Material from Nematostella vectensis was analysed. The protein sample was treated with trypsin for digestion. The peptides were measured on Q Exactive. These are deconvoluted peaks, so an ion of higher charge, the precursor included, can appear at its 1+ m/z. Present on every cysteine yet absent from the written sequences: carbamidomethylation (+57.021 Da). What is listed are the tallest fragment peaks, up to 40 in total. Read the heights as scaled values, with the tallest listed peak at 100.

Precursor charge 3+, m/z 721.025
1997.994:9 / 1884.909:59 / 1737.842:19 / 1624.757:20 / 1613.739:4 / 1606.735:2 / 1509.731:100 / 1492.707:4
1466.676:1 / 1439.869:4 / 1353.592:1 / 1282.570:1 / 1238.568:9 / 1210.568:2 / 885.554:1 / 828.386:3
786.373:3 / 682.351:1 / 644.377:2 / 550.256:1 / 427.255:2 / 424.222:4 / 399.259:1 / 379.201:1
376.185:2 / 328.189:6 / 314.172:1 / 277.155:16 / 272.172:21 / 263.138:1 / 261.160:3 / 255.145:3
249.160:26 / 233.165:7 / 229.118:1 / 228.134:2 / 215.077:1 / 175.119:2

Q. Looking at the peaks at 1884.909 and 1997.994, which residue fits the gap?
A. Gap 113.085: leucine or isoleucine (L/I), residue mass 113.084.

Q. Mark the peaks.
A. 175.119 [y1], 272.172 [y2], 828.386 [y6], 550.256 [y8(2+)], 1509.731 [y12], 1624.757 [y13], 1737.842 [y14], 1884.909 [y15], 1997.994 [y16], 277.155 [b2], 424.222 [b3], 255.145 [y2-NH3], 1282.570 [y10-NH3], 1492.707 [y12-NH3], 1606.735 [y13-H2O], 249.160 [a2], 229.118 [int(ID)], 233.165 [int(LF-CO)], 261.160 [int(LF)], 314.172 [int(LAE)], 376.185 [int(FID)], 682.351 [int(PLAERD)]

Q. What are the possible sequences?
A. YLFIDPLAERDTYYEPR (almost certain)

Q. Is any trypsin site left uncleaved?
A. Cleavage was missed after R10, for a total of 1.

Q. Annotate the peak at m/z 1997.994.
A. m/z 1997.994 = y16; the last 16 residues (LFIDPLAERDTYYEPR), charge 1+.

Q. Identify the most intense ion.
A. The peak at m/z 1509.731 is assigned to y12, which represents the last 12 residues (PLAERDTYYEPR), charge 1+.

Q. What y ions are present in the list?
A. y1, y2, y6, y8, y12, y13, y14, y15 and y16.